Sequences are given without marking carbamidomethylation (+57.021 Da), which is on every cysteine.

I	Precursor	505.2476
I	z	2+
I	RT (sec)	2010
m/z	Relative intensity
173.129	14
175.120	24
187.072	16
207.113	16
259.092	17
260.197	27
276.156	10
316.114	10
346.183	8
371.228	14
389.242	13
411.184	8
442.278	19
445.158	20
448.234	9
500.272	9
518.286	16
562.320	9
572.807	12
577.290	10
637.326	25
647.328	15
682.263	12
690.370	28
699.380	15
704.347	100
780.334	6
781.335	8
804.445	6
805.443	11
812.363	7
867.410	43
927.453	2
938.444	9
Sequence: AAYGEEELK (99%)
Monoisotopic mass: 1008.4764 Da | Mass error: +4.2 ppm | Intensity explained: 54% | Backbone bonds with an ion: 7 of 8 | Residues whose order the peaks leave open: L8-K9
Labelled peaks:
187.07,GE internal
259.09,EE internal
260.20,y2
316.11,GEE internal
371.23,y3-H2O
389.24,y3
445.16,GEEE internal
500.27,y4-H2O
518.29,y4
647.33,y5
704.35,y6
867.41,y7
938.44,y8

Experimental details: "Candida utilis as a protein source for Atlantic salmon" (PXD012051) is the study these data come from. Sample from Salmo salar. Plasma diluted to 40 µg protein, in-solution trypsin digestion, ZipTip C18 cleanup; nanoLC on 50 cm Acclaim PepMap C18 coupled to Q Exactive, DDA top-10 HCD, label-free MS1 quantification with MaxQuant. Sample conditions: material: blood plasma. enzyme=trypsin. Tandem mass spectra were obtained on Q Exactive.